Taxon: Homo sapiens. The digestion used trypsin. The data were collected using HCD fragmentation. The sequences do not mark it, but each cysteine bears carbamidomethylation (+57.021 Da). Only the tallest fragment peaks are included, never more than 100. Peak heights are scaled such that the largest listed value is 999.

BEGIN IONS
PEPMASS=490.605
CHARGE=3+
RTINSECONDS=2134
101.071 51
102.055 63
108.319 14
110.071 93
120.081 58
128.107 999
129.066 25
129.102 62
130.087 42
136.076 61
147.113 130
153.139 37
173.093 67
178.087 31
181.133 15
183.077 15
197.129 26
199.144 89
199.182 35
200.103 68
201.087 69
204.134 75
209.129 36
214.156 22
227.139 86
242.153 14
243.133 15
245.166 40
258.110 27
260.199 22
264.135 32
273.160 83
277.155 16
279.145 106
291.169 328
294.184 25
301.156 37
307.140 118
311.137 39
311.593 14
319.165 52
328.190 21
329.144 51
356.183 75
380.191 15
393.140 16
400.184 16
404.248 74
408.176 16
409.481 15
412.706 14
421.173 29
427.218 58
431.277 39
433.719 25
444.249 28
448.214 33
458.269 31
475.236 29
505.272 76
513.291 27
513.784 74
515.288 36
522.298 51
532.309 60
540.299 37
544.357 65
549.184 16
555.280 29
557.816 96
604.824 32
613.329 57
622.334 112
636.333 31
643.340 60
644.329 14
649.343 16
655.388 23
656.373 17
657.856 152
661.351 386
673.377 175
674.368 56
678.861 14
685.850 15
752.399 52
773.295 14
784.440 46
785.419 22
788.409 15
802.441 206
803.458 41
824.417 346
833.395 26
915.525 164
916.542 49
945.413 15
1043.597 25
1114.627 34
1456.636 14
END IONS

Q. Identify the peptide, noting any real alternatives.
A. {"[Acetyl]-LAEAQIEELRQK": "confident"}

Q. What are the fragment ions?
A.
  128.107 a1
  802.441 y6
  915.525 y7
  657.856 y11^2
  147.113 y1
  622.334 y10^2
  557.816 y9^2
  199.144 a2
  227.139 b2
  356.183 b3
  513.784 y8-NH3^2
  201.087 internal AE
  200.103 internal AQ
  173.093 internal AE-CO
  544.357 y4
  102.055 immonium E
  129.102 y1-H2O
  427.218 b4
  613.329 y10-H2O^2
  329.144 internal EAQ
  101.071 immonium Q
  522.298 y8^2
  784.440 y6-H2O
  130.087 y1-NH3
  431.277 y3
  311.137 internal EAQ-H2O
  209.129 b2-H2O
  1114.627 y9
  458.269 y7^2
  555.280 b5
  513.291 y8-H2O^2
  1043.597 y8
  655.388 y5-H2O
  785.419 y6-NH3
  328.190 a3
  656.373 y5-NH3
  400.184 internal AEAQ
  649.343 y11-NH3^2
  183.077 internal AE-H2O
  243.133 internal IE

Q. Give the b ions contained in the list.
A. b2, b3, b4 and b5.

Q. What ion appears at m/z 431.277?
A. The peak at m/z 431.277 is assigned to y3, which represents the last 3 residues (RQK), charge 1+.